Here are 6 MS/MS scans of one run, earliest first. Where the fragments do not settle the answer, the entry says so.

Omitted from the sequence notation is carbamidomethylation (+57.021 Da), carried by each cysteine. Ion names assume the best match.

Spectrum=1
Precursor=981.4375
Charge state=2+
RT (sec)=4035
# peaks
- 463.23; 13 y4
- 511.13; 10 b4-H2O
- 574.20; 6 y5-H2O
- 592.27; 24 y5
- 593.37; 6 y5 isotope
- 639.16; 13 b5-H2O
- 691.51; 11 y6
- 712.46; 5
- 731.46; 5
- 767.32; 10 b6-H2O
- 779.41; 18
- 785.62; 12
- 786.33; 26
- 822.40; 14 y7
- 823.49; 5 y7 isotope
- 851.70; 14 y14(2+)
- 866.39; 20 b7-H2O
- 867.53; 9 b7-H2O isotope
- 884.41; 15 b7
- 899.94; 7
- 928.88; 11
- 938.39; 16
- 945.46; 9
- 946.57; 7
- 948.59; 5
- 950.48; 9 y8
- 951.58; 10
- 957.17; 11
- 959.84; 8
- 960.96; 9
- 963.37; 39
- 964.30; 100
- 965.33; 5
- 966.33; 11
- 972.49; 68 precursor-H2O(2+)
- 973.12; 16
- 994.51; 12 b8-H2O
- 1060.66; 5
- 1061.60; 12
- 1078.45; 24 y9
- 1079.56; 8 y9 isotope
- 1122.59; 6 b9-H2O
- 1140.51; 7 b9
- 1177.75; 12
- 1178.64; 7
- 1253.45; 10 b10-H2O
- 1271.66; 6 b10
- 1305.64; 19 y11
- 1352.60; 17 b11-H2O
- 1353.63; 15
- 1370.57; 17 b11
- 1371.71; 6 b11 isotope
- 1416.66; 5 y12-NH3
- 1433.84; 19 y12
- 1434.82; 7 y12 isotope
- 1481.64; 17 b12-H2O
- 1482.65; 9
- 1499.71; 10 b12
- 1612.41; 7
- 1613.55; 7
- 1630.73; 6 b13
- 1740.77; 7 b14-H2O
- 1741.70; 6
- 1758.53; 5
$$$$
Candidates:
#1 EMMHQQVQQMVEMQGK [99%]
Error: -1.2 ppm
Share of listed intensity explained: 52%
Order taken from the database: E1-M2, M3-H4, Q6-V7, Q14-K16

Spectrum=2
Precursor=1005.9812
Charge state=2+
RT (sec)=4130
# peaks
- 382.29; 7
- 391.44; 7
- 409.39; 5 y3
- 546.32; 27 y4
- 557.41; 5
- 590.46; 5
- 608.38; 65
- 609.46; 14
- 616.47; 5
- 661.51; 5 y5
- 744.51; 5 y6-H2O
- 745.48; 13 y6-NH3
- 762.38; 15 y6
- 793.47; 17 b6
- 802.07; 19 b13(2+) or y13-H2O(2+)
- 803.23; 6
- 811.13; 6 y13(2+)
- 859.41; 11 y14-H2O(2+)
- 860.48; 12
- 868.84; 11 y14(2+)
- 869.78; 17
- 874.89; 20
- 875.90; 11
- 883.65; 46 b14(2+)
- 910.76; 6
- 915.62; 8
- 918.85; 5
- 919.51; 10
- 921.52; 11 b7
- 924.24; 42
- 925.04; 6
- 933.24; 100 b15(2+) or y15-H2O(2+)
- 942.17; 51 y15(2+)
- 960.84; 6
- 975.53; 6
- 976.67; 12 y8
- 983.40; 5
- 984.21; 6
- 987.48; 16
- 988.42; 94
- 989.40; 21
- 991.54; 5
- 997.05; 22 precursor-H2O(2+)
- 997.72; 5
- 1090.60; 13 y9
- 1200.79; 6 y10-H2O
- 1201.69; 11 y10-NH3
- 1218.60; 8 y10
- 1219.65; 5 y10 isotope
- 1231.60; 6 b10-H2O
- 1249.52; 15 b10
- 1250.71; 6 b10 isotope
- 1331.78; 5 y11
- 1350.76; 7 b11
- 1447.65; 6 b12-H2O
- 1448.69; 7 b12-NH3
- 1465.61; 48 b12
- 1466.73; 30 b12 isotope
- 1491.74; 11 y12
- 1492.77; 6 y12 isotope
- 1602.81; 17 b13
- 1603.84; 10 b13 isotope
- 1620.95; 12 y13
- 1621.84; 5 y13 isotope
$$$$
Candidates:
#1 KFDECIQNTITDHYVK [99%]
Error: -1.9 ppm
Share of listed intensity explained: 60%
Order taken from the database: T9-I10, V15-K16

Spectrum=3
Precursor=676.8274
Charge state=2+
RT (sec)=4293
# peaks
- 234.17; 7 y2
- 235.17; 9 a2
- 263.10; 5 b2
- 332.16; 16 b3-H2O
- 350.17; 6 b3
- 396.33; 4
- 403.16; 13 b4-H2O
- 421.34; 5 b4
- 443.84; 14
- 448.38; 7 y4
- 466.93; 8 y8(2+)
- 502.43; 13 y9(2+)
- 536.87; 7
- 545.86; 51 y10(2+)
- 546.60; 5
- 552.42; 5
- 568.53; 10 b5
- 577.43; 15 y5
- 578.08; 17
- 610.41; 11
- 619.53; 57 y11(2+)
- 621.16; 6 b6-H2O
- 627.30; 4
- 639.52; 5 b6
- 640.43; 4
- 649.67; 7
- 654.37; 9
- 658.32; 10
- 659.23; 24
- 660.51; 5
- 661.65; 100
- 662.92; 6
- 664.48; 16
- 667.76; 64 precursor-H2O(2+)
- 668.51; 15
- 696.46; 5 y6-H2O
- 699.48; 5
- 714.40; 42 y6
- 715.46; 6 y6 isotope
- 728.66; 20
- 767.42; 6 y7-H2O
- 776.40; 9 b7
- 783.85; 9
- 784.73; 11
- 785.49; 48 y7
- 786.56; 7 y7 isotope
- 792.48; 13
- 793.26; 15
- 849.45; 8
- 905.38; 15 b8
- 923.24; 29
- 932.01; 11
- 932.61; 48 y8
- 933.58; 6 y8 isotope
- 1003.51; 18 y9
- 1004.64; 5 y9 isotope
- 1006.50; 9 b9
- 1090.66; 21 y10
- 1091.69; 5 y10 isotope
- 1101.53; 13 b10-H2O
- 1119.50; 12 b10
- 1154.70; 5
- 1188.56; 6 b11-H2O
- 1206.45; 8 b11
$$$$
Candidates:
#1 DFSAFAHETISK [99%]
Error: -0.4 ppm
Share of listed intensity explained: 60%
Order taken from the database: none

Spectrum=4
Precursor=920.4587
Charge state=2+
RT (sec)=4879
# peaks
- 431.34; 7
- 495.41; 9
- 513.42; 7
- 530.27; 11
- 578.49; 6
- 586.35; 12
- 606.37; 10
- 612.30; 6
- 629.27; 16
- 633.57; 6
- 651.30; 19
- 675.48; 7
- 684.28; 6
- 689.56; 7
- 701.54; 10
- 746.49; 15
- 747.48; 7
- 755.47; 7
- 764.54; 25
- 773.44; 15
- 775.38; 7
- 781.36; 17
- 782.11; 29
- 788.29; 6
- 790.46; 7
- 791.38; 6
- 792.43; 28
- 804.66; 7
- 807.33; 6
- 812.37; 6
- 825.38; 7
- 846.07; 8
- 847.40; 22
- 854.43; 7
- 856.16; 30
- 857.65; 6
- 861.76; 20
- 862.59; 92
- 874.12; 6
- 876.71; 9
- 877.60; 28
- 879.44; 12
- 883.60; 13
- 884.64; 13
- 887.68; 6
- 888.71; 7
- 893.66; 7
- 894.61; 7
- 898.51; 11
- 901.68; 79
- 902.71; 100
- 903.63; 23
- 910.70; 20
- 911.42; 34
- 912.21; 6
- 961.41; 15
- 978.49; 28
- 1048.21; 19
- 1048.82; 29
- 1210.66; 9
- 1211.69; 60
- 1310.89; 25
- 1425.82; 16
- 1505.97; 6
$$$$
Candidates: unassigned

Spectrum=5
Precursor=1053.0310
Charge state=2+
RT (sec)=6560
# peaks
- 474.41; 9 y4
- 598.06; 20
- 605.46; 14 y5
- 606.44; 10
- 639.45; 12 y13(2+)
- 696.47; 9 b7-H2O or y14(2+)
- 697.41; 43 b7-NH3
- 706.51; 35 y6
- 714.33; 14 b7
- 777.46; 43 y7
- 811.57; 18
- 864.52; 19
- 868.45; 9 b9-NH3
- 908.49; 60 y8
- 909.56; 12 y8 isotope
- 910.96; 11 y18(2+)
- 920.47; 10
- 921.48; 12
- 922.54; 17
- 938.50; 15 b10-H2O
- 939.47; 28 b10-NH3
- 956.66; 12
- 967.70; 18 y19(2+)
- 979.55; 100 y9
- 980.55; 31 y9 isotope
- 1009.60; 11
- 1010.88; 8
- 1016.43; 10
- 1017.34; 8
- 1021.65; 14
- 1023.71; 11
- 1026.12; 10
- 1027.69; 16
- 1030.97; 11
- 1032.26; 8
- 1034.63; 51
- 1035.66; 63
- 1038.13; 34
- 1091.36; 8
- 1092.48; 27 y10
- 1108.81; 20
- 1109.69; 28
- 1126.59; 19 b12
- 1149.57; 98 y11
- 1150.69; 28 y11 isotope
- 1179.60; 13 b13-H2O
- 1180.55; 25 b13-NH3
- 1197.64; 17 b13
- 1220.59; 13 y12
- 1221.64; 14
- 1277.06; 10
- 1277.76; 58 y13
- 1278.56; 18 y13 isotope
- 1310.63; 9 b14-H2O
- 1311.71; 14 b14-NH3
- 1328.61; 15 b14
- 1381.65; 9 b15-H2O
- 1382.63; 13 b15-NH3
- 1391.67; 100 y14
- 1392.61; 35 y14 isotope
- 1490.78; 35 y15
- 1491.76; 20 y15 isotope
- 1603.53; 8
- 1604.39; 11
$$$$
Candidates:
#1 GNIGCLVNGAGLAMATMDVIK [99%]
Error: -0.2 ppm
Share of listed intensity explained: 68%
Order taken from the database: G1-N2, G4-L6, D18-K21

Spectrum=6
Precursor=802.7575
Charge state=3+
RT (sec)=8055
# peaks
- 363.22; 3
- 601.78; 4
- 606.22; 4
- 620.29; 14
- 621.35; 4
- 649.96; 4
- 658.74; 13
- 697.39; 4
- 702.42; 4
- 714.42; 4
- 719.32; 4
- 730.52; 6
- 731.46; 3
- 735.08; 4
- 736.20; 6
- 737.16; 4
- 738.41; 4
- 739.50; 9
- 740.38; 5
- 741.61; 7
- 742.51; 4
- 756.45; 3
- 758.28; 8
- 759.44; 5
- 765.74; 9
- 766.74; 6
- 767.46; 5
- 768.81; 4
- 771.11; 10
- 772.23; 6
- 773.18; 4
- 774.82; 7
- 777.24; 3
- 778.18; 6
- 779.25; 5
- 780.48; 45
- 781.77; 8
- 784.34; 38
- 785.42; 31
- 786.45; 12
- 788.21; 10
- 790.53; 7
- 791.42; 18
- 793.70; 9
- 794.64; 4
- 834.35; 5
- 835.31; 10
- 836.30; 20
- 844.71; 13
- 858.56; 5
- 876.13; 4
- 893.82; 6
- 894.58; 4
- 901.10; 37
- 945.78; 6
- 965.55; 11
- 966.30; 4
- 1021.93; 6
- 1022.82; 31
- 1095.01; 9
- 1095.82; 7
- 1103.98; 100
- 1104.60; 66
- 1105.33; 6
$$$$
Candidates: unassigned

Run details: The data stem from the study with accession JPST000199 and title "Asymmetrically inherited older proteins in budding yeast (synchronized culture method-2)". The origin of the sample is Saccharomyces cerevisiae. Sample conditions: run type: fraction series; material: daughter cells; time: one synchronized cell cycle from virgin G1 cells; fraction: 9. Digestion was done with trypsin. Acquisition was done on LTQ Orbitrap. Fragment masses are of low resolution, good to about 0.5 m/z.